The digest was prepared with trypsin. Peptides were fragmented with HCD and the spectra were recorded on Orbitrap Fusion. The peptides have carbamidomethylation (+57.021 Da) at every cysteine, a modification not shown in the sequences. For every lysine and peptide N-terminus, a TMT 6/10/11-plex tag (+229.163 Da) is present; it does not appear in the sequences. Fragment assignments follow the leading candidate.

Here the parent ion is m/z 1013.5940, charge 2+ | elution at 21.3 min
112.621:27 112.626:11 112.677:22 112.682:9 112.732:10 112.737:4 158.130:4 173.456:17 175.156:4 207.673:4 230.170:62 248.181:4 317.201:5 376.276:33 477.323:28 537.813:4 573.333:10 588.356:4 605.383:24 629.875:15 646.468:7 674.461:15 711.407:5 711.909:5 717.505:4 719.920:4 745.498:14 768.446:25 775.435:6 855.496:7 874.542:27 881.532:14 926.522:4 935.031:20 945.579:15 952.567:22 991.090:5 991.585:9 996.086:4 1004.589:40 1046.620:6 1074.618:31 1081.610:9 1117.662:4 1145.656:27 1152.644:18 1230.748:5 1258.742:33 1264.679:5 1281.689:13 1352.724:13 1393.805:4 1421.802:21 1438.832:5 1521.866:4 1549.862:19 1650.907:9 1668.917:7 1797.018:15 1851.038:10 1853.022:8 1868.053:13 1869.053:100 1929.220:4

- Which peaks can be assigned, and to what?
  cleaved tag = 230.170, parent-H2O++ = 1004.589, y1 = 376.276, b8 = 1258.742, b6 = 1074.618, y2 = 477.323, b4 = 874.542, b7 = 1145.656, y4 = 768.446, y3 = 605.383, y6 = 952.567, b9 = 1421.802, b10 = 1549.862, y8 = 1152.644, b2 = 674.461, b5 = 945.579, b8++ = 629.875, y5 = 881.532, b3 = 745.498, y9 = 1281.689, y10 = 1352.724, b7++ = 573.333, y7 = 1081.610, b11 = 1650.907, a2 = 646.468, y11++ = 855.496, a6 = 1046.620, b10++ = 775.435, b1 = 317.201, a8 = 1230.748, b9++ 13C = 711.909, b9++ = 711.407, a9 = 1393.805, a3 = 717.505, a10 = 1521.866, b6++ = 537.813, a7 = 1117.662, y3-NH3 = 588.356

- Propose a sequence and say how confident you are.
  SKAEAEALYQTK
Confidence: 0.99
Other candidates: none

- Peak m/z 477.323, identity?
  The peak at m/z 477.323 is y2: the last 2 residues (TK), charge 1+.

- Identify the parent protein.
  Keratin, type II cytoskeletal 73 (KRT73, Q86Y46), residues 317 to 328; the same sequence is also encoded elsewhere (other genes: 5).

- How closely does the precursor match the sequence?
  theoretical_mz=1013.5930; error=+1.0 ppm.